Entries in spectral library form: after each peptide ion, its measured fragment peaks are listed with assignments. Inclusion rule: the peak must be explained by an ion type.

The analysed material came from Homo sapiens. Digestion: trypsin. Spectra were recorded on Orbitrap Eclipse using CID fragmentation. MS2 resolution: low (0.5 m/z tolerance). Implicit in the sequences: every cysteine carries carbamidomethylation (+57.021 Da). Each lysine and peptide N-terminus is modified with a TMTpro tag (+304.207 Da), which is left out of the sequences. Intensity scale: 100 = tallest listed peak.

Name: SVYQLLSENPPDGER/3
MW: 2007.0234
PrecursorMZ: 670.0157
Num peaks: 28
335.8 10 y(6)(2+)
361.2 17 y(3)
391.7 7 b(4)(2+)
448.4 45 b(5)(2+) or y(8)-H2O(2+)
476.2 6 y(4)
504.9 100 b(6)(2+)
539.4 28 b(7)-H2O(2+)
548.4 37 b(7)(2+)
557.3 8 y(10)(2+)
573.2 10 y(5)
603.9 36 b(8)-H2O(2+)
613.0 9 b(8)(2+)
652.3 25 y(6)-H2O
653.4 8 y(6)-H2O iso1
660.9 10 b(9)-H2O(2+)
718.5 8 b(10)(2+)
782.4 17 b(4)
784.4 27 y(7)
785.3 6 y(7) iso1
895.5 20 b(5)
896.5 6 b(5) iso1
913.4 12 y(8)
983.4 10 y(9)-NH3
1000.4 15 y(9)
1001.5 5 y(9) iso1
1008.6 21 b(6)
1009.6 6 b(6) iso1
1338.7 6 b(9)
Match confidence: confident, 99%